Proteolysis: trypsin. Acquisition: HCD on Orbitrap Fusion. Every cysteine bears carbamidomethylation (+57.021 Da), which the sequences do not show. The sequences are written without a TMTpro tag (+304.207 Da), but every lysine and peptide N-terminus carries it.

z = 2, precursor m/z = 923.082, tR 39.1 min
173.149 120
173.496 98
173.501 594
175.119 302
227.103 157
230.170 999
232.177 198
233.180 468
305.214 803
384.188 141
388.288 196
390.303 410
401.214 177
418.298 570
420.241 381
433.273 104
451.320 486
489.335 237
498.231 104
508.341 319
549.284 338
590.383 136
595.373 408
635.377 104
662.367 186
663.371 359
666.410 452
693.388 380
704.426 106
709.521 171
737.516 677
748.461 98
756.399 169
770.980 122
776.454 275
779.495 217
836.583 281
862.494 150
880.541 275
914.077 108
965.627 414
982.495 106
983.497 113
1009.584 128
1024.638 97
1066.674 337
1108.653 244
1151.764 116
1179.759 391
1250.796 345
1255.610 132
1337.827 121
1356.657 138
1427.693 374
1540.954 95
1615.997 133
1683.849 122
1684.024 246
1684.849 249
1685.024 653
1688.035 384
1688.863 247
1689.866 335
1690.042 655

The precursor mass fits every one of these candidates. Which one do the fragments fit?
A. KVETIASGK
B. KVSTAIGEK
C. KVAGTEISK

KVETIASGK, option A. Matched b and y fragment ions: 16 for A, 5 for B and 5 for C.

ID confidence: 0.99
Peak labels: {"intact tag": 305.214, "y1+": 451.320, "y2+": 508.341, "b5++": 590.383, "y3+": 595.373, "y4+": 666.410, "a1+": 709.521, "b1+": 737.516, "y5+": 779.495, "b2+": 836.583, "y6+": 880.541, "precursor-H2O++": 914.077, "b3+": 965.627, "y7+": 1009.584, "b4+": 1066.674, "y8+": 1108.653, "a5+": 1151.764, "b5+": 1179.759, "b6+": 1250.796, "b7+": 1337.827}